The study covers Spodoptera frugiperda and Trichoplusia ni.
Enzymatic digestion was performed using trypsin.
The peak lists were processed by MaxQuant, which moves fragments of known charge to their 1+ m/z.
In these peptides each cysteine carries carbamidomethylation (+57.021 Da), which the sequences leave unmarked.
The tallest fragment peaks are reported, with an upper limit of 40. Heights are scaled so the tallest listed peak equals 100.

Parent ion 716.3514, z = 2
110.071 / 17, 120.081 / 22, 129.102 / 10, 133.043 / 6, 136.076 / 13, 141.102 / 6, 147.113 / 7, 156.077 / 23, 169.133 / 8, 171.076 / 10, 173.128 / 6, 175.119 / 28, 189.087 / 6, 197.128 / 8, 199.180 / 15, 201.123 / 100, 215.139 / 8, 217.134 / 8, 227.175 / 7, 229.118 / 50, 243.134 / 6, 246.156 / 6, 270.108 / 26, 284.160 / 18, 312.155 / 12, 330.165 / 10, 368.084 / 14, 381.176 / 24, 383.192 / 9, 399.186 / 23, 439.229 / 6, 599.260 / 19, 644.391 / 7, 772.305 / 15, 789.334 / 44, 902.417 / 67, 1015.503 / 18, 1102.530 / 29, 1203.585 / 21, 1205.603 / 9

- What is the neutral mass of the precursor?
  Using (m/z − 1.00728) × 2, the mass is 1430.688 Da.

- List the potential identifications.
  DITSIIW(kyn)CTYR
ID confidence: fairly high

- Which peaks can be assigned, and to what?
  133.043 → C(cam) immonium
136.076 → Y immonium
171.076 → int. TS-H2O
175.119 → y1
189.087 → int. TS
197.128 → int. IT-H2O
199.180 → int. II-CO
201.123 → a2
215.139 → int. IT
227.175 → int. II
229.118 → b2
312.155 → b3-H2O
330.165 → b3
399.186 → b4-H2O
439.229 → y3
599.260 → y4
772.305 → y5-NH3
789.334 → y5
902.417 → y6
1015.503 → y7
1102.530 → y8
1203.585 → y9

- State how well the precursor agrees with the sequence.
  The calculated m/z is 716.3505, so the error is +1.3 ppm.

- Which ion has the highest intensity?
  The peak at m/z 201.123 comes from a2, that is, the first 2 residues (DI), charge 1+, minus CO.

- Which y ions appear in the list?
  y1, y3, y4, y5, y6, y7, y8 and y9.

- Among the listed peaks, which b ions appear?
  b2 and b3.